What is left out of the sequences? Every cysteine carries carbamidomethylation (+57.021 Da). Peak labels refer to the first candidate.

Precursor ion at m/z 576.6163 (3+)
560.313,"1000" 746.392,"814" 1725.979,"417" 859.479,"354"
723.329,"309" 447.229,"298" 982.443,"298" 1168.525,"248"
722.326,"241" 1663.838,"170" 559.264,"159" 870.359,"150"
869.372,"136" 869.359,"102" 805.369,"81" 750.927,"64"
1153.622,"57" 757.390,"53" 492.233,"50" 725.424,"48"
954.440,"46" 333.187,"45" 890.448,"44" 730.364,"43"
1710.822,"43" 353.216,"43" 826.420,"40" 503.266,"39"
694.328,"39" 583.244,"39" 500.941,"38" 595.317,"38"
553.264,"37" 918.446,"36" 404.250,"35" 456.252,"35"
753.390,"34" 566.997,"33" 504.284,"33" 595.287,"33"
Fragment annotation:
ion	m/z
y3	333.187
y4	447.229
y12+++	492.233
b5	559.264
y5	560.313
a6	694.328
b6	722.326
y6	746.392
y7	859.479
b7	869.359
b8-CH4SO	918.446
b8	982.443
b9	1168.525
Top candidate: RPM(ox)SAYM(ox)LWLNASR [99%]
Mods: oxidation on M3 and oxidation on M7; Calculated monoisotopic mass: 1726.8283 Da; Error: -0.7 ppm; Intensity explained: 63%; Cleavages seen: 8 of 13; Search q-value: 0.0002; Organism: Mus musculus; Stretches of unproven order: R1-P2, M3-A5, A12-R14

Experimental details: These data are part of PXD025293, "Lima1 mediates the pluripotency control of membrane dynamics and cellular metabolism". In terms of species, the sample is from Mus musculus. Recorded for this sample: treatment: proximity-dependent biotinylation of Lima1 interactors; extract: anti-biotin antibody enrichment of biotinylated peptides. Digested with trypsin. The data come from timsTOF Pro. Peaks come from MaxQuant's processed lists, in which most multiply charged fragments are given as 1+.